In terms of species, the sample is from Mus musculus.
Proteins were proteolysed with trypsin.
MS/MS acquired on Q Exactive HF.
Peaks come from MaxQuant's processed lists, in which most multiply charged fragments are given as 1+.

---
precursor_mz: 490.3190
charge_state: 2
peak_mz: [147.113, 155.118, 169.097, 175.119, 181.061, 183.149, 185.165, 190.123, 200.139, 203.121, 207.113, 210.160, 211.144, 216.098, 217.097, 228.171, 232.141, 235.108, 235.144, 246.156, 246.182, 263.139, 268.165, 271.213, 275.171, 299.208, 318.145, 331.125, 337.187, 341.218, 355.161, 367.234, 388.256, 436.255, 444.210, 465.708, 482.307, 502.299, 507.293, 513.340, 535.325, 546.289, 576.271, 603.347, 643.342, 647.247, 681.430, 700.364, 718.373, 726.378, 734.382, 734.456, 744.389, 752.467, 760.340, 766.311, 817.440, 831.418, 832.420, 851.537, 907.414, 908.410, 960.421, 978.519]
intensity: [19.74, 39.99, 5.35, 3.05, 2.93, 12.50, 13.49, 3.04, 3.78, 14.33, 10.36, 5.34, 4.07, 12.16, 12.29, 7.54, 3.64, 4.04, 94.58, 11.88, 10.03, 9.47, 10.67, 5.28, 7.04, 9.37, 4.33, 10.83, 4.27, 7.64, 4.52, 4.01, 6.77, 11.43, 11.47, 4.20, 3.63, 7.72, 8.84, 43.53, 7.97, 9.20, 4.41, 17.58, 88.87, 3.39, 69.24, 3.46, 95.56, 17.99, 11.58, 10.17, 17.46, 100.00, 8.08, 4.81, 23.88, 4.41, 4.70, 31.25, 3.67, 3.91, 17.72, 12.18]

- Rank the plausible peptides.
  KVAPAPAVVK [0.99]

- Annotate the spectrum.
  y8	752.467
y7	681.430
y5	513.340
y9	851.537
y1	147.113
int. PAPAV	436.255
int. VAP	268.165
b8	734.456
y2	246.182
b3	299.208
int. PAPAVV	535.325
y7++	341.218
b2	228.171
b2-H2O	210.160
a3	271.213
int. APAP	337.187
b2-NH3	211.144
int. PAVV	367.234

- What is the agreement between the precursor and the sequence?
  Using the theoretical m/z of 490.3186, one obtains an error of +0.9 ppm.